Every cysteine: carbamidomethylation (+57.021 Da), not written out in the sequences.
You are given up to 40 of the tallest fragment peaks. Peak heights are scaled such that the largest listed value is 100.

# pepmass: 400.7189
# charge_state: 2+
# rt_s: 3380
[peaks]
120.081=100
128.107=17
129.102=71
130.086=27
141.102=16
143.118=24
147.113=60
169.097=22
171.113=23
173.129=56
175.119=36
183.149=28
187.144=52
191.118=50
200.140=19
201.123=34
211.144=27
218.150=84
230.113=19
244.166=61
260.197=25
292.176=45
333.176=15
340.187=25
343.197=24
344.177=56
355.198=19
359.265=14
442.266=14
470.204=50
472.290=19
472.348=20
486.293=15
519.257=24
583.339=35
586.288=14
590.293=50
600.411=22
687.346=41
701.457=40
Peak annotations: 147.113 = y1, 218.150 = y2, 333.176 = y3, 519.257 = y4, 590.293 = y5, 687.346 = y6, 344.177 = y6++, 211.144 = b2, 129.102 = y1-H2O, 130.086 = y1-NH3, 200.140 = y2-H2O, 201.123 = y2-NH3, 183.149 = a2, 470.204 = internal PAWD
Likeliest peptide: LPAWDAK
Conf.: 99%
Chemical formula: C38H57N9O10 | Theoretical neutral mass: 799.4228 Da | Mass error: +0.5 ppm | Explained intensity: 42% | Cleavages seen: 6 of 6 | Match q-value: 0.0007

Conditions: Proteins were subjected to digestion with trypsin. The spectra were recorded on Q Exactive HF.